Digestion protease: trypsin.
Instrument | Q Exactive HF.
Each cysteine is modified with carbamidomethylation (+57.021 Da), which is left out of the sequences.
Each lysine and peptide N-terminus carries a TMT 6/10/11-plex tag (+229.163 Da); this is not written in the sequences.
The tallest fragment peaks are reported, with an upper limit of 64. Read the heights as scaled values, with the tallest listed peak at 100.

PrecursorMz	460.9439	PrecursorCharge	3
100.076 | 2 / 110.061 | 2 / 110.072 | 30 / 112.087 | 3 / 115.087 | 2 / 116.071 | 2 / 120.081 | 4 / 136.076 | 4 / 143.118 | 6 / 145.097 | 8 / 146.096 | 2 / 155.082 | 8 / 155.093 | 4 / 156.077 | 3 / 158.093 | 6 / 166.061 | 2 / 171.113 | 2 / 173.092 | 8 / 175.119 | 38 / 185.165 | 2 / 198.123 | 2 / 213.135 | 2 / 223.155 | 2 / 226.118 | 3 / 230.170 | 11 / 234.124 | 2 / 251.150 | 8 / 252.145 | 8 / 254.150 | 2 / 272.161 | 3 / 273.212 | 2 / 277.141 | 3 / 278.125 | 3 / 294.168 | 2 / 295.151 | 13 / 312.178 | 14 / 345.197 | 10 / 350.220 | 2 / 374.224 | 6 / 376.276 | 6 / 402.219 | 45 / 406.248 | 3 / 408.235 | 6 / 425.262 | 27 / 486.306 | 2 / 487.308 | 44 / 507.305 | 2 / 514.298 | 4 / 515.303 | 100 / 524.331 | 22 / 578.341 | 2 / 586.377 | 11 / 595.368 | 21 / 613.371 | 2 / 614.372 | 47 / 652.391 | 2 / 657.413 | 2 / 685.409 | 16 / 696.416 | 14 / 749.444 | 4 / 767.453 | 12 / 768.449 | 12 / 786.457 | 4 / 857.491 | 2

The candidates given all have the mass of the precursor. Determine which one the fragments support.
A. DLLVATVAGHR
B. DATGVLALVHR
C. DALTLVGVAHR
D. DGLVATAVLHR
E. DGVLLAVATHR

D, peptide DGLVATAVLHR.

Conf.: 0.99
Fragment matches: 110.072 (immonium H) | 112.087 (immonium R-NH3) | 143.118 (int(GL-CO)) | 145.097 (int(AT-CO)) | 155.082 (int(AT-H2O)) | 158.093 (y1-NH3) | 171.113 (int(GL)) | 173.092 (int(AT)) | 175.119 (y1) | 213.135 (y3(2+)) | 223.155 (int(LH-CO)) | 230.170 (intact tag) | 251.150 (int(LH)) | 254.150 (int(VAT-H2O)) | 272.161 (int(VAT)) | 294.168 (y2-H2O) | 295.151 (y2-NH3) | 312.178 (y2) | 345.197 (b1) | 350.220 (int(VLH)) | 374.224 (a2) | 402.219 (b2) | 408.235 (y3-NH3) | 425.262 (y3) | 487.308 (a3) | 507.305 (y4-NH3) | 515.303 (b3) | 524.331 (y4) | 578.341 (y5-NH3) | 586.377 (a4) | 595.368 (y5) | 614.372 (b4) | 657.413 (a5) | 685.409 (b5) | 696.416 (y6) | 749.444 (y7-H2O) | 767.453 (y7) | 768.449 (b6-H2O) | 786.457 (b6) | 857.491 (b7)